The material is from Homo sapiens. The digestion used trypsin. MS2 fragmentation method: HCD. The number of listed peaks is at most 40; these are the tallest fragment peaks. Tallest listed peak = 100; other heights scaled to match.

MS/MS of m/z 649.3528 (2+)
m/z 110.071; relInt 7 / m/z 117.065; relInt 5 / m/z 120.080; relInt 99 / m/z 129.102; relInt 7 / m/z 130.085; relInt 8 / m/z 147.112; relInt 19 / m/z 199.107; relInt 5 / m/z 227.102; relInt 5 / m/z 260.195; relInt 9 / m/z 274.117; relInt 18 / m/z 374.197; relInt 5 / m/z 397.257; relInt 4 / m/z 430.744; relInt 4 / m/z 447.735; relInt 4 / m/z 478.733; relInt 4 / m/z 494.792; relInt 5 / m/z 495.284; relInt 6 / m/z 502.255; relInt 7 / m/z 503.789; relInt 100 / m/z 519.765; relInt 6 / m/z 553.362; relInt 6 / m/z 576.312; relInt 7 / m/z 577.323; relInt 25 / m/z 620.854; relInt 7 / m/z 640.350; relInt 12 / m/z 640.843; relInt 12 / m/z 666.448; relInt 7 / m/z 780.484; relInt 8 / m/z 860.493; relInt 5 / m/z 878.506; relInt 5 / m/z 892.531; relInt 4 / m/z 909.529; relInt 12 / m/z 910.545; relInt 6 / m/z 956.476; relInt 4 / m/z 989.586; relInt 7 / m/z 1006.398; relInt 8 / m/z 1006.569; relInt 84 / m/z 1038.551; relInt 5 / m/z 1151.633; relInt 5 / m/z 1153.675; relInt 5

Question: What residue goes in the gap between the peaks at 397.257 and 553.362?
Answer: That is a gap of 156.105, so it matches arginine (R) (residue mass 156.101).

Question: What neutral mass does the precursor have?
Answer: (m/z − 1.00728) × 2 = 1296.691 Da.

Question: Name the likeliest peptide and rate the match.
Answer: GSFPENLRHLK (prob. 0.99)

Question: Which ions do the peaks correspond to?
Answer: 110.071 imm H; 117.065 a2; 120.080 imm F; 129.102 y1-H2O; 130.085 y1-NH3; 147.112 y1; 199.107 PE-CO internal; 227.102 PE internal; 260.195 y2; 274.117 b3-H2O; 397.257 y3; 494.792 y8-H2O(2+); 495.284 y8-NH3(2+); 503.789 y8(2+); 519.765 b9(2+); 553.362 y4; 576.312 b10(2+); 577.323 y9(2+); 620.854 y10(2+); 640.350 parent-H2O(2+); 640.843 parent-NH3(2+); 666.448 y5; 780.484 y6; 909.529 y7; 1006.569 y8

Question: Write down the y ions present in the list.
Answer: y1, y2, y3, y4, y5, y6, y7, y8, y9 and y10.